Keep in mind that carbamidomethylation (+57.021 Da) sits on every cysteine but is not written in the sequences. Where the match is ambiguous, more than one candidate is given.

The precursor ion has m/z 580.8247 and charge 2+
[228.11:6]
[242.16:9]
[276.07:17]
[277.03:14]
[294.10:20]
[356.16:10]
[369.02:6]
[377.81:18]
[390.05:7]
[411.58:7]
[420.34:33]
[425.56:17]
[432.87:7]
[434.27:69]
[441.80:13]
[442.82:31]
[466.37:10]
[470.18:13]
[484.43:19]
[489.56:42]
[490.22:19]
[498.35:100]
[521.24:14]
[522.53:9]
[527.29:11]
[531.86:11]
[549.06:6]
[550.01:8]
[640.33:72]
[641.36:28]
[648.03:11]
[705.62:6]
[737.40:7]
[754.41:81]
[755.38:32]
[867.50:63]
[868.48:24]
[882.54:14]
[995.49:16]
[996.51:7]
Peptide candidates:
1) IRAEGINLQF: 99%
Theoretical neutral mass: 1159.6350 Da
Share of listed intensity explained: 67%
Backbone bonds with an ion: 6 of 9
Taxon: Mesomycoplasma hyopneumoniae
Interpreted peaks: 242.16 is a2, 276.07 is y2-H2O, 294.10 is y2, 377.81 is b7++, 390.05 is y3-NH3, 434.27 is b8++, 470.18 is b4, 498.35 is b9++, 521.24 is y4, 527.29 is b5, 640.33 is b6, 641.36 is b6 iso1, 737.40 is b7-NH3, 754.41 is b7, 755.38 is b7 iso1, 867.50 is b8, 868.48 is b8 iso1, 995.49 is b9, 996.51 is b9 iso1

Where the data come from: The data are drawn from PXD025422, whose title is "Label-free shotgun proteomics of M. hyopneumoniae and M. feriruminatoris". The study covers Mesomycoplasma hyopneumoniae 232 and Mycoplasma feriruminatoris. Sample conditions: strain: 232; material: cells; medium: Hayflick medium without glucose with 0.5% sodium pyruvate; time: 48 h growth. Enzyme used for proteolysis: trypsin. Instrument: LTQ Orbitrap Velos (fragmentation by CID). Low-resolution MS/MS; allow 0.5 m/z on fragment masses.